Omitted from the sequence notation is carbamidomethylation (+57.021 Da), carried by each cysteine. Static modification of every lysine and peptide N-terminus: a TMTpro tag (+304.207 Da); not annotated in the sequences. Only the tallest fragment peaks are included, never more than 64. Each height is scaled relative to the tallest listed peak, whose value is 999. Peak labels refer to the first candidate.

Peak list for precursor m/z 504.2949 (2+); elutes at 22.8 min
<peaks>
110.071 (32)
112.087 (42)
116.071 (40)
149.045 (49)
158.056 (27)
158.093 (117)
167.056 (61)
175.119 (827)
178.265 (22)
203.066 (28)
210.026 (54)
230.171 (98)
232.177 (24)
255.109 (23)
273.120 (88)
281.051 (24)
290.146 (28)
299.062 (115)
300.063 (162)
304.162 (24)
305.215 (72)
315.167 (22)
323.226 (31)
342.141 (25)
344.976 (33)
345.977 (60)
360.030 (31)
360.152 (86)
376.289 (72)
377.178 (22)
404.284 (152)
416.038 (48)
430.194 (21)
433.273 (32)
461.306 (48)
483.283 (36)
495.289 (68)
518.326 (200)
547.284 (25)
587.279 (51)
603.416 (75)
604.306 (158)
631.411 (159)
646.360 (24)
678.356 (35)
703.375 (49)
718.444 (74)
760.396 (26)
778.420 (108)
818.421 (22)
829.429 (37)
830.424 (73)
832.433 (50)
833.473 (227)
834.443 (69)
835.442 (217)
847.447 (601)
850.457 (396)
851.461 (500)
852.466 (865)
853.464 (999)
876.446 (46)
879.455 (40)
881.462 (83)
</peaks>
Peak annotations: y1+ 175.119 | b6+ 833.473 | b3+ 518.326 | b4+ 631.411 | y6+ 604.306 | b1+ 404.284 | y1-NH3+ 158.093 | y2-NH3+ 273.120 | y3-NH3+ 360.152 | a4+ 603.416 | b5+ 718.444 | a1+ 376.289 | tag ion 305.215 | prec-H2O++ 495.289 | y6-NH3+ 587.279 | b2+ 461.306 | imm R-NH3 112.087 | y2+ 290.146 | y5+ 547.284 | y3+ 377.178 | internal GGLS 315.167
Peptide candidates:
1. VGGLSDR	99%
Mods: only the fixed ones | Molecular formula: C36[13C]7H75N11[15N]2O14 | Precursor error: +2.0 ppm | Cleavages seen: 6 of 6 | From protein: NAD(P)H oxidoreductase RTN4IP1, mitochondrial (Rtn4ip1, A0A0R4J0S3) | Residues: 195-201 | Measured neutral mass: 1006.575 Da | Order not shown by the fragments: none

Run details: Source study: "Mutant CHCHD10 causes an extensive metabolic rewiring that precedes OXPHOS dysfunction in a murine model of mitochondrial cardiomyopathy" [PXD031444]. The sample was obtained from Mus musculus. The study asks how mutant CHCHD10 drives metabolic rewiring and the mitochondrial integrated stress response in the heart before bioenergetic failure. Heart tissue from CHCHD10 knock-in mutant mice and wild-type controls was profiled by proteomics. Peptides were generated by digestion with trypsin. The mass spectrometer used was Orbitrap Fusion Lumos, with HCD as the fragmentation method.